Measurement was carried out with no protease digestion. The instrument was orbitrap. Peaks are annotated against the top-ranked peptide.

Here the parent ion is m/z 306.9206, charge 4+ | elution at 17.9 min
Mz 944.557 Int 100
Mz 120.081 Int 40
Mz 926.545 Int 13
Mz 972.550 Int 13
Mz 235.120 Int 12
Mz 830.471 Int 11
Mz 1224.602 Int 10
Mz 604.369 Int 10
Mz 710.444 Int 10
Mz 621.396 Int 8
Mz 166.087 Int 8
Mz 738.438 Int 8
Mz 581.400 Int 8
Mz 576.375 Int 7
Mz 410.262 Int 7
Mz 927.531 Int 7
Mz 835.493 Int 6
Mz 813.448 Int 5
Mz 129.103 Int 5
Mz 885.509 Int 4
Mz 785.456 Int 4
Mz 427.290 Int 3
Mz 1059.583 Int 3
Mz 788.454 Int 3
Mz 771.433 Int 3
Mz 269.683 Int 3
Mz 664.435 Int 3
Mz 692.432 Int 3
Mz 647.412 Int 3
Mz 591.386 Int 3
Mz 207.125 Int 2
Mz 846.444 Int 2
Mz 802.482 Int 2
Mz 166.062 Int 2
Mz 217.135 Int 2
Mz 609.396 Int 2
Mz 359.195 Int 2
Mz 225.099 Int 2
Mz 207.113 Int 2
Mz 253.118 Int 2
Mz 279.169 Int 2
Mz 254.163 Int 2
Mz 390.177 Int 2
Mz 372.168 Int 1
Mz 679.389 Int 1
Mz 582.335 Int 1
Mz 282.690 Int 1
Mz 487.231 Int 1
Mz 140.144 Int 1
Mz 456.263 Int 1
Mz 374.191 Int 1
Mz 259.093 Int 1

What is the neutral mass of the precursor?
The value is 1223.653 Da, the product of (m/z − 1.00728) and 4.

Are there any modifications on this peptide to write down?
No, there is none to report.

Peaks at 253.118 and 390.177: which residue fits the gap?
Here the gap is 137.059, a match for histidine (H) with its residue mass of 137.059.

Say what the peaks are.
120.081,imm F
166.087,y1
253.118,y2
254.163,b2
269.683,b4++
279.169,b7+++
372.168,y3-H2O
390.177,y3
410.262,b3
487.231,y4
581.400,a5
582.335,int. PRKAE
591.386,b5-H2O
609.396,b5
679.389,int. PRKAEP
710.444,a6
738.438,b6
835.493,b7
944.557,a8
972.550,b8
1059.583,b9

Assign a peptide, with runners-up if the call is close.
RPRKAEPHSF
Reliability: very high

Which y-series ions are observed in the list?
y1, y2, y3 and y4.

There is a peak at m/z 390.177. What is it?
The identity of the m/z 390.177 peak is y3: the last 3 residues (HSF), charge 1+.

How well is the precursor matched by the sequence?
A theoretical m/z of 306.9204 puts the error at +0.8 ppm.